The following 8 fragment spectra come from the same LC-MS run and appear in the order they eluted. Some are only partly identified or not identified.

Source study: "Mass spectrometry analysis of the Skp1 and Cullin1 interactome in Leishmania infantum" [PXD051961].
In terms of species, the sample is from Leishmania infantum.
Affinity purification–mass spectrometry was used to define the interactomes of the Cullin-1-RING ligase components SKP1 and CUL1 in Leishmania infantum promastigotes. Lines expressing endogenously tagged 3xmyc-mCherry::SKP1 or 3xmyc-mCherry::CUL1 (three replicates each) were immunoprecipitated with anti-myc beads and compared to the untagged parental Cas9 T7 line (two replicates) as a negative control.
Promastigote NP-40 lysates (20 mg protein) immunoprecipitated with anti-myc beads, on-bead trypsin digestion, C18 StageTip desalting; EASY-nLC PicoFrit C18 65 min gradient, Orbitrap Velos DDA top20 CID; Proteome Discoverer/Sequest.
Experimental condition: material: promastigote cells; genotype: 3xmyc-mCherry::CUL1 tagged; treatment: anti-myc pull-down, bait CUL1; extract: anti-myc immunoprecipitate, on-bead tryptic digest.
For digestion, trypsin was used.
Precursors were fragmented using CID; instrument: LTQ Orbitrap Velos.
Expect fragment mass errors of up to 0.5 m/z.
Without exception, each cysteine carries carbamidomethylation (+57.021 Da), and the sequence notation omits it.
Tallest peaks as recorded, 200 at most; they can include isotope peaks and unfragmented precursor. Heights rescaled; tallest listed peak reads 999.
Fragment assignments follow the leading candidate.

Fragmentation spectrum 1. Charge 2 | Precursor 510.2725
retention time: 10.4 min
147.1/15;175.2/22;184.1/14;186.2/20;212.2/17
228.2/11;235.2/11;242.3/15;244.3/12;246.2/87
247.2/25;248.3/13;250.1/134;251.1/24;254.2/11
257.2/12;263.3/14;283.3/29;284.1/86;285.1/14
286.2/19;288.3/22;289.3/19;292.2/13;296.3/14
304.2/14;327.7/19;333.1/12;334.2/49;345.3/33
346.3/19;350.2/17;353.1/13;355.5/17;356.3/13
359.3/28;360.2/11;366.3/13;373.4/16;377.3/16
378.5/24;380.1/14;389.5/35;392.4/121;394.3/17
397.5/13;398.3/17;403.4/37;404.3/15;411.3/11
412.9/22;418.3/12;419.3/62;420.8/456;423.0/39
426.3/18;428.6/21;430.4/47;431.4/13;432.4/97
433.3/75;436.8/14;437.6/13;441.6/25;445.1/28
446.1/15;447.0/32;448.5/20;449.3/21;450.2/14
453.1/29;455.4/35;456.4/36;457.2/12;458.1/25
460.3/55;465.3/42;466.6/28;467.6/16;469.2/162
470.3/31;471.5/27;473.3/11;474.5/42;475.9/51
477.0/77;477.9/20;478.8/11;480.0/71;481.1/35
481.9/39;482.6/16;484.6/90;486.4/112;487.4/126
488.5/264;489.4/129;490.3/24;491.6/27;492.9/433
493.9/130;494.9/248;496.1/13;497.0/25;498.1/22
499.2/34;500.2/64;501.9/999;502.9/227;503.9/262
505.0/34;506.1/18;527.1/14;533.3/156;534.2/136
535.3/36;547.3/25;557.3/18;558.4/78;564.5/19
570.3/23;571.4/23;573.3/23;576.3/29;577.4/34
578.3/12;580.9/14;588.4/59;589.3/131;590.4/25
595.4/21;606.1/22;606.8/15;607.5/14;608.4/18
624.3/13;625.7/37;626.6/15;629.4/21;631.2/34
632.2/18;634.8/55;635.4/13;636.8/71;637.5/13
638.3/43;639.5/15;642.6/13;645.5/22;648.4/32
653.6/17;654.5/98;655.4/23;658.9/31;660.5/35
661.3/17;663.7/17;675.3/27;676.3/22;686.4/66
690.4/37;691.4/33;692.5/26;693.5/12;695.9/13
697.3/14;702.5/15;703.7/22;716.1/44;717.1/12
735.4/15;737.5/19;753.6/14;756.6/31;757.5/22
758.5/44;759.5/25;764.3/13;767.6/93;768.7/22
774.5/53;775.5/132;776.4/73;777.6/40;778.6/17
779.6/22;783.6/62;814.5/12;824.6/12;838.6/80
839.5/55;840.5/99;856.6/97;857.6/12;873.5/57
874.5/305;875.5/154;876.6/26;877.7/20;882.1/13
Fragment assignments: none
Best match: none found

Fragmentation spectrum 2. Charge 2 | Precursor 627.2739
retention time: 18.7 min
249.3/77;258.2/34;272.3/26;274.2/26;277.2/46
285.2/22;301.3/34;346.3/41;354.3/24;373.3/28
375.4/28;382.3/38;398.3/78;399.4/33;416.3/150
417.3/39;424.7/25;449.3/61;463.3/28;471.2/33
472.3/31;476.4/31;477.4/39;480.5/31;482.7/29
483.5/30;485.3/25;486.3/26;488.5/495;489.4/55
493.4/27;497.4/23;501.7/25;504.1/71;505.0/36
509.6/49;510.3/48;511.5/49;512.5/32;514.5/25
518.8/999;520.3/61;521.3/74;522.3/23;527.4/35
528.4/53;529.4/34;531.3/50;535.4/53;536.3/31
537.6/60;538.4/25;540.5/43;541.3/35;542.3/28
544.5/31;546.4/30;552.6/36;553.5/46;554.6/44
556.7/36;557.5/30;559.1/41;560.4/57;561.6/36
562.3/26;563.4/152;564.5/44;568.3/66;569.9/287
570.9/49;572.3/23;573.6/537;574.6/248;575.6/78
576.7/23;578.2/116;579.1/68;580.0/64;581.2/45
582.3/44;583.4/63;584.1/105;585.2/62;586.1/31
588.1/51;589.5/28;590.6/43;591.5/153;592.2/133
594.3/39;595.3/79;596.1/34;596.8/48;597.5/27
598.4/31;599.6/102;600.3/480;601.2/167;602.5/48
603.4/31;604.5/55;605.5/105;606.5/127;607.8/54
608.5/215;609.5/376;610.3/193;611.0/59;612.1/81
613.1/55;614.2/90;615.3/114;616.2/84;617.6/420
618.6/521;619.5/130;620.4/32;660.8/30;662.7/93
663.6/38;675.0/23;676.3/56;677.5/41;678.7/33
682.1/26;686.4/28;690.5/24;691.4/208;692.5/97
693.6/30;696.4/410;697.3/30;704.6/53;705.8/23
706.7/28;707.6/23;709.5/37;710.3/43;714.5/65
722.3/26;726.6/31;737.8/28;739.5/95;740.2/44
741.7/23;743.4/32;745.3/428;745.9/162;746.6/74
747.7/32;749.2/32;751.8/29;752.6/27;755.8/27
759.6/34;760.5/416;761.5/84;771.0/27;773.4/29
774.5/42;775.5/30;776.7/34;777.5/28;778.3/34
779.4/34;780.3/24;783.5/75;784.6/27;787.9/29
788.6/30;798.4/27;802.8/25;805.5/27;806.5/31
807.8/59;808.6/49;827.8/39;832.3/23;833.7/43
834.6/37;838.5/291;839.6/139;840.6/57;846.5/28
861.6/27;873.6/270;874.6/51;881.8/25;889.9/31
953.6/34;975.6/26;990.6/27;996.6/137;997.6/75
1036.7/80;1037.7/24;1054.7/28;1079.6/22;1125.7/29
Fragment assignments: 449.3 y3 +NCR, 578.2 y4 +E, 691.4 y5 +L, 838.5 y6 +F, 488.5 y7 2+ +H, 569.9 y8 2+ +Y, 416.3 b3 +DYH, 563.4 b4 +F, 805.5 b6 +LE, 618.6 prec-H2O 2+, 417.3 b3 13C, 564.5 b4 13C, 692.5 y5 13C, 839.6 y6 13C
Best match: DYHFLENCR
Certainty: strong, 90%
Other possibilities: none

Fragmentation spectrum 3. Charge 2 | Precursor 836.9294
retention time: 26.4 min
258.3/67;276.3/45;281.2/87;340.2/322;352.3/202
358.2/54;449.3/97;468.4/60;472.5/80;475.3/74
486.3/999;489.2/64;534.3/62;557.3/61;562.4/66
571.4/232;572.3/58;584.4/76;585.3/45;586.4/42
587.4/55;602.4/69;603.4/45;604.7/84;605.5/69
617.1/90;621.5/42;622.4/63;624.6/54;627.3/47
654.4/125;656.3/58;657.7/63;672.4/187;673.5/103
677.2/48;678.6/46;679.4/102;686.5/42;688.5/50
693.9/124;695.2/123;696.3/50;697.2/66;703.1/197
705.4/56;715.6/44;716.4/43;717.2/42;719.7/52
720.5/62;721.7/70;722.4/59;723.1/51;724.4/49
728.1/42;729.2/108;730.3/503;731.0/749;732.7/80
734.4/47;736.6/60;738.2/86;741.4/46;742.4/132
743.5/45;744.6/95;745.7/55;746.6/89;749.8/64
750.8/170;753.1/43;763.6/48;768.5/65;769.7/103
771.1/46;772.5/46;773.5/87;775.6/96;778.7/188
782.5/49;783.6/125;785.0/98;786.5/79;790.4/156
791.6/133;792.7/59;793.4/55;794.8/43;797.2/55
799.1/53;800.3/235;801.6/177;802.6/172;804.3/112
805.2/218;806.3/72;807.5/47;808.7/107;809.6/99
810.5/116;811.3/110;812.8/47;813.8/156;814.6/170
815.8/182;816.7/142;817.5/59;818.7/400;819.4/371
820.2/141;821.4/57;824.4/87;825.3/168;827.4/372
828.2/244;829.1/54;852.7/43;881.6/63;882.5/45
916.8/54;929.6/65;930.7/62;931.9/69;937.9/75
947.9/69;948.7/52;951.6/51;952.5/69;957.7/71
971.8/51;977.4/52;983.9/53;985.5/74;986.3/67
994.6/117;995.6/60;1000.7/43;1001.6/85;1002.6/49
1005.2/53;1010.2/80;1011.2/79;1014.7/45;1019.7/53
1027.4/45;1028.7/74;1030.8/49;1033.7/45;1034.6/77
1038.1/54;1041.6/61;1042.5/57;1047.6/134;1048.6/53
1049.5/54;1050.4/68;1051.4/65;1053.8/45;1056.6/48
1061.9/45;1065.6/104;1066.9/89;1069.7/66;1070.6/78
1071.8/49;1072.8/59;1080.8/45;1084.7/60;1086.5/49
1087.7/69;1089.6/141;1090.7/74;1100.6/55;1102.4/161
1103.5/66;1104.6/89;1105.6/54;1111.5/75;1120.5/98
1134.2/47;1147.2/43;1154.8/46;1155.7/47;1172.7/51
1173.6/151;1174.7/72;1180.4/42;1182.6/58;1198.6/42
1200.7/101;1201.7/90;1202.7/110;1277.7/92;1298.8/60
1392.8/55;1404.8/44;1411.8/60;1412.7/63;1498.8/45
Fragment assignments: none
Best match: unidentified

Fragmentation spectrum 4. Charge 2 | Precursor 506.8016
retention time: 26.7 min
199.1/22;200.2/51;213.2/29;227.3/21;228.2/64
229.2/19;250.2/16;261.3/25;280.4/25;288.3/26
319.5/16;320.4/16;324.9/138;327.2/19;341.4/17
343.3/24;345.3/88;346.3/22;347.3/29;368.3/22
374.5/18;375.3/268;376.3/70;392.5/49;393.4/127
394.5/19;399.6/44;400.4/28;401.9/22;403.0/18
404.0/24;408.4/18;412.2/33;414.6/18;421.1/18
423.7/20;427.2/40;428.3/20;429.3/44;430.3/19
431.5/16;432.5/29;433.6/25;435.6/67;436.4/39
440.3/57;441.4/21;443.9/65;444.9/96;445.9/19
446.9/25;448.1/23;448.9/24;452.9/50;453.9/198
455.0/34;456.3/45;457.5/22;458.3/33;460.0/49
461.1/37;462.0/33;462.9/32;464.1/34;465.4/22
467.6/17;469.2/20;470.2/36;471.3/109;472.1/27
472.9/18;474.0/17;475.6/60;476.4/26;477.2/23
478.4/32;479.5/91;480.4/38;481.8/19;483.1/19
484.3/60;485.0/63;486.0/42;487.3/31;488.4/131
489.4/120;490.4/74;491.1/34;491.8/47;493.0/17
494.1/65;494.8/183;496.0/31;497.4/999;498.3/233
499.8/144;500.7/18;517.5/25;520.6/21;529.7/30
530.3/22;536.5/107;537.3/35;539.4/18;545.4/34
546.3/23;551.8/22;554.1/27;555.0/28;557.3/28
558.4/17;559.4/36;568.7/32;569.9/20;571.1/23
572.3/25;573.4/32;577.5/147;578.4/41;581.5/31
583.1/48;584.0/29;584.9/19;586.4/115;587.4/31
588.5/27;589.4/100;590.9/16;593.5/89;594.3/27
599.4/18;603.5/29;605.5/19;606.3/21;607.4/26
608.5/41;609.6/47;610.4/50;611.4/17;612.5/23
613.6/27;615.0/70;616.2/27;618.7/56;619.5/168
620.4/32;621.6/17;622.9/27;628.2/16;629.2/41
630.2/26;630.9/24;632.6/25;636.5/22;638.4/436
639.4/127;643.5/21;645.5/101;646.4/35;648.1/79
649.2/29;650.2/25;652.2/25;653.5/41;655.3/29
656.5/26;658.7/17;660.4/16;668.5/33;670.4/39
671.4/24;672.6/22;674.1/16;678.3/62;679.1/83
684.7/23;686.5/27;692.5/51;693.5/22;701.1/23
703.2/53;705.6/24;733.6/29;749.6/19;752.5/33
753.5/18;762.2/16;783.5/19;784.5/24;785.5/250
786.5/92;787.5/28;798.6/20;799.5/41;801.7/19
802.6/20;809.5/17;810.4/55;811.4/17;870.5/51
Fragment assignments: none
Best match: no peptide assigned

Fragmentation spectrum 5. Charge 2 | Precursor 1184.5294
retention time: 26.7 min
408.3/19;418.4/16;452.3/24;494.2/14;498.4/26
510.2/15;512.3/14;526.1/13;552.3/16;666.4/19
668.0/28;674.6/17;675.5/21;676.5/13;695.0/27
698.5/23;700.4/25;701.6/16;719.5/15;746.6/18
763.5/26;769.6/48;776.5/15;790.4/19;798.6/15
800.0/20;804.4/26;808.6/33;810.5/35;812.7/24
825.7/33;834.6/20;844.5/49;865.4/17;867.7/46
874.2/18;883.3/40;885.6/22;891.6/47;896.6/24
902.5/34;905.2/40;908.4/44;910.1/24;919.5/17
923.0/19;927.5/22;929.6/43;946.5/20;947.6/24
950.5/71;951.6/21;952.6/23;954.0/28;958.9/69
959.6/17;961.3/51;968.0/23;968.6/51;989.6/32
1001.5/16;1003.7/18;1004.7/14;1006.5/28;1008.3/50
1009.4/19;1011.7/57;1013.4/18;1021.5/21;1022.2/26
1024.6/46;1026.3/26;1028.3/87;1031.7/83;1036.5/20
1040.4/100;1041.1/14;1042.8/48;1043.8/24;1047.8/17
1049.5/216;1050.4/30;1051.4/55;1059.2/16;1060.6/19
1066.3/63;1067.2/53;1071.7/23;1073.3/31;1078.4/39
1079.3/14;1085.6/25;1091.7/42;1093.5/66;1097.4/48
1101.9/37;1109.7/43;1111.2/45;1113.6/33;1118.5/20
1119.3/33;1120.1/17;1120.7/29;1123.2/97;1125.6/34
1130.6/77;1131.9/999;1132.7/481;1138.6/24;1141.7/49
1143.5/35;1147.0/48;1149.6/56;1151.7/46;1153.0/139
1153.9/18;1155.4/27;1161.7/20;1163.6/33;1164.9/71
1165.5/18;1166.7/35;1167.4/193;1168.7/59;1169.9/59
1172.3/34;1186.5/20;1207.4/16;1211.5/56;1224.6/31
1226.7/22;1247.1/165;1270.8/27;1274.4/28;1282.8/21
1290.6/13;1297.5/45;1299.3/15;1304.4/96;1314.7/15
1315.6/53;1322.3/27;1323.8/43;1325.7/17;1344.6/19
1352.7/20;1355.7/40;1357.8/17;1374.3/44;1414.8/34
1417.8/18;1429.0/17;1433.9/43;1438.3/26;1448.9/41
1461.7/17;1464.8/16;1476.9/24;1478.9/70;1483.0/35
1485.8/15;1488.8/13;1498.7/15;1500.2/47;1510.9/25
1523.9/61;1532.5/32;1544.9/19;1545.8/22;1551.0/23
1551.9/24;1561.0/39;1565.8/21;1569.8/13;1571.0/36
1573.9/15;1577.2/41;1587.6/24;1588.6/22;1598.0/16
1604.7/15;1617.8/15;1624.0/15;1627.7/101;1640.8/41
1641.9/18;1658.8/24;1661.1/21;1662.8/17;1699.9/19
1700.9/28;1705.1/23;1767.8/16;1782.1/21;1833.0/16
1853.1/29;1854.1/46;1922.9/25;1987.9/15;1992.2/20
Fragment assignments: none
Best match: not identified

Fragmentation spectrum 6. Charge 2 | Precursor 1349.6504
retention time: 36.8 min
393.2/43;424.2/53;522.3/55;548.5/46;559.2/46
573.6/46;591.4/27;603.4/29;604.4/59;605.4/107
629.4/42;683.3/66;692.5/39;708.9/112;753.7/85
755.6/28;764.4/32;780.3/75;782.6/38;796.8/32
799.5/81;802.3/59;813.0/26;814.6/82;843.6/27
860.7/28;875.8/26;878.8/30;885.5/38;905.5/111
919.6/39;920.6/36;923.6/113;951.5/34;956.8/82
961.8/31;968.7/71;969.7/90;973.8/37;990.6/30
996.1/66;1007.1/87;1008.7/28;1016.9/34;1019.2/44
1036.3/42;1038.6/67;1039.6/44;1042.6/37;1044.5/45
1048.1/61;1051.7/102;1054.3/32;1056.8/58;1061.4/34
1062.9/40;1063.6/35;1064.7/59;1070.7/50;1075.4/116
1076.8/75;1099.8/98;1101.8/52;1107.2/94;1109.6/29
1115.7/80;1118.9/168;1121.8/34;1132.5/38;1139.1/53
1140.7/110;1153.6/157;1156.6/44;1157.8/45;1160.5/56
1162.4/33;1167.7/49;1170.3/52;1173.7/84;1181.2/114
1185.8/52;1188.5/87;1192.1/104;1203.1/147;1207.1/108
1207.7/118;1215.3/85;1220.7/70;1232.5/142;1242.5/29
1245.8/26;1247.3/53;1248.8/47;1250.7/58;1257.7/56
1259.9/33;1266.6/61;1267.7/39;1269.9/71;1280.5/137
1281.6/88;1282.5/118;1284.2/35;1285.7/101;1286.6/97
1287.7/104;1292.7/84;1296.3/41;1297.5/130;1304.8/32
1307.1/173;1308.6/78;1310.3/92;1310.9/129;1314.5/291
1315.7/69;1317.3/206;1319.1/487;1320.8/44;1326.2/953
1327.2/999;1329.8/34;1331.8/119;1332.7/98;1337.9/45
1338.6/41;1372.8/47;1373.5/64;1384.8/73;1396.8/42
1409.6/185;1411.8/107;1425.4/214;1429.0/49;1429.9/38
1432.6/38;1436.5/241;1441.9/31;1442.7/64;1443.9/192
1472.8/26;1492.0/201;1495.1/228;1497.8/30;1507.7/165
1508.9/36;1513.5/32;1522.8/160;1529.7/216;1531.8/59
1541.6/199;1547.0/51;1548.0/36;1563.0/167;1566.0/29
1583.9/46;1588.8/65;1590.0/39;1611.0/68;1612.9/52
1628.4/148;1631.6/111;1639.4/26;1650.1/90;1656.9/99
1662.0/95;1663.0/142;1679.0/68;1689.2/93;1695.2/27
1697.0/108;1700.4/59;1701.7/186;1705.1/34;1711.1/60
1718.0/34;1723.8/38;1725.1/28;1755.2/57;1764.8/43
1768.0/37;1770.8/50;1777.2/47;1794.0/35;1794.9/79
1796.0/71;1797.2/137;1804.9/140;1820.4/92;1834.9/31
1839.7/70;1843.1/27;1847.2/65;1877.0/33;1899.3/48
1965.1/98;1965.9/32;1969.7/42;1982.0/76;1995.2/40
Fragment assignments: none
Best match: no reliable match

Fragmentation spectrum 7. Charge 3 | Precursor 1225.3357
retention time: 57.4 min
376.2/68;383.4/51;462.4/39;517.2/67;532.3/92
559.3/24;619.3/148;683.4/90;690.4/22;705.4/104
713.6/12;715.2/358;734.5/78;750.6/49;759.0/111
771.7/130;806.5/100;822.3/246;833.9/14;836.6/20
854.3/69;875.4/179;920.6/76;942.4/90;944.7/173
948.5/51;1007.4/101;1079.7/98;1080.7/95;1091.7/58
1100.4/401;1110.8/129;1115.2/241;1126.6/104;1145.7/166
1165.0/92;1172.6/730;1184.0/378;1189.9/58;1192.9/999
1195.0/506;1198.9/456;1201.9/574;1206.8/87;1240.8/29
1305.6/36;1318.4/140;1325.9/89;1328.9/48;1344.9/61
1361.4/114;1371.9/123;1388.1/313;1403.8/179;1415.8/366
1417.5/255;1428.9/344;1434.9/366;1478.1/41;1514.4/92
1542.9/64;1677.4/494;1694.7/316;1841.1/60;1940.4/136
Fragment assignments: none
Best match: no peptide assigned

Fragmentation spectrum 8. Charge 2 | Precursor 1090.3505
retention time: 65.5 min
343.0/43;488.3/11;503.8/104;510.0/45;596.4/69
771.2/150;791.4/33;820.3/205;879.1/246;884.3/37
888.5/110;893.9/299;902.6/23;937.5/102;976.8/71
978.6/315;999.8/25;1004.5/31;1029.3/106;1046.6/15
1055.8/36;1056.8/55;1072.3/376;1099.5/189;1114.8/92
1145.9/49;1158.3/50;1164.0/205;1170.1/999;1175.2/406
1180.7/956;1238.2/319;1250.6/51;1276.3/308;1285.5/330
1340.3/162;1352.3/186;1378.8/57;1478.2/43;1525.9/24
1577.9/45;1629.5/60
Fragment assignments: none
Best match: not identified